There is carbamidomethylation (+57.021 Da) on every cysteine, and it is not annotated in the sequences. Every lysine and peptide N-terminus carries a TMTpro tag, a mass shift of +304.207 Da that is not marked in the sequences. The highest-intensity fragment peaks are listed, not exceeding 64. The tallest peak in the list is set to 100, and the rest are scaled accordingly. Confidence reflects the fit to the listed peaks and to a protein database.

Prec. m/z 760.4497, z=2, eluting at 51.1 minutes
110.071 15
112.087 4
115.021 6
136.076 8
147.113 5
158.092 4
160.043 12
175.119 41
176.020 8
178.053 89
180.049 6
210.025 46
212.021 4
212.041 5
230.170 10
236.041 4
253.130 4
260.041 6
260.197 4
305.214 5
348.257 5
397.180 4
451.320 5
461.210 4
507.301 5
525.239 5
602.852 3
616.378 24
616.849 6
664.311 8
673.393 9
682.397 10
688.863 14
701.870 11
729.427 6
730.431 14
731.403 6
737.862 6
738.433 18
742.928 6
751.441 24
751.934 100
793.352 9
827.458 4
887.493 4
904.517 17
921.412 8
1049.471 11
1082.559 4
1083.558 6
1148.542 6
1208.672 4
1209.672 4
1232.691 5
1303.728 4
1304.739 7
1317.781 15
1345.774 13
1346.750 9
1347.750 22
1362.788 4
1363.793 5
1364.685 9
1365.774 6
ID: GLGTRDNTLIR, probability 0.98
Chemical formula: C58[13C]7H115N19[15N]2O20; Monoisotopic mass: 1518.8803 Da; Mass error: +3.0 ppm; Bonds covered: 4 of 10; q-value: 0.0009; Stretches of unproven order: G1-R5, N7-L9
Ion assignments:
110.071 15 n/a
112.087 4 immonium R-NH3
115.021 6 n/a
136.076 8 n/a
147.113 5 n/a
158.092 4 y1-NH3
160.043 12 n/a
175.119 41 y1
176.020 8 n/a
178.053 89 n/a
180.049 6 n/a
210.025 46 n/a
212.021 4 n/a
212.041 5 n/a
230.170 10 n/a
236.041 4 n/a
253.130 4 n/a
260.041 6 n/a
260.197 4 n/a
305.214 5 whole tag
348.257 5 n/a
397.180 4 n/a
451.320 5 n/a
461.210 4 n/a
507.301 5 n/a
525.239 5 n/a
602.852 3 n/a
616.378 24 y5
616.849 6 b9^2+
664.311 8 n/a
673.393 9 b10^2+
682.397 10 n/a
688.863 14 n/a
701.870 11 n/a
729.427 6 n/a
730.431 14 n/a
731.403 6 y6
737.862 6 n/a
738.433 18 n/a
742.928 6 n/a
751.441 24 parent-H2O^2+
751.934 100 parent-NH3^2+
793.352 9 n/a
827.458 4 n/a
887.493 4 n/a
904.517 17 b6
921.412 8 n/a
1049.471 11 n/a
1082.559 4 n/a
1083.558 6 n/a
1148.542 6 n/a
1208.672 4 n/a
1209.672 4 n/a
1232.691 5 b9
1303.728 4 n/a
1304.739 7 n/a
1317.781 15 a10
1345.774 13 b10
1346.750 9 n/a
1347.750 22 n/a
1362.788 4 n/a
1363.793 5 n/a
1364.685 9 n/a
1365.774 6 n/a

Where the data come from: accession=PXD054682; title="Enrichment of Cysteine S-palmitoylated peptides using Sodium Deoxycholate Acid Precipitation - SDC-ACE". The study covers Acyrthosiphon pisum and Mus musculus. Recorded for this sample: material: tissue membrane protein fraction (pooled TMT mix of six tissues); tmt channels: kidney, heart, brain, liver, brown adipose tissue, white adipose tissue (2 replicates each), tissue mixture; extract: SDC-ACE enriched de-palmitoylated peptides; method: TMTpro labelling, high pH RP fractionation, Orbitrap Exploris 480, HCD; fraction: high pH fraction 04. Digestion was done with trypsin. The experiment used HCD for fragmentation.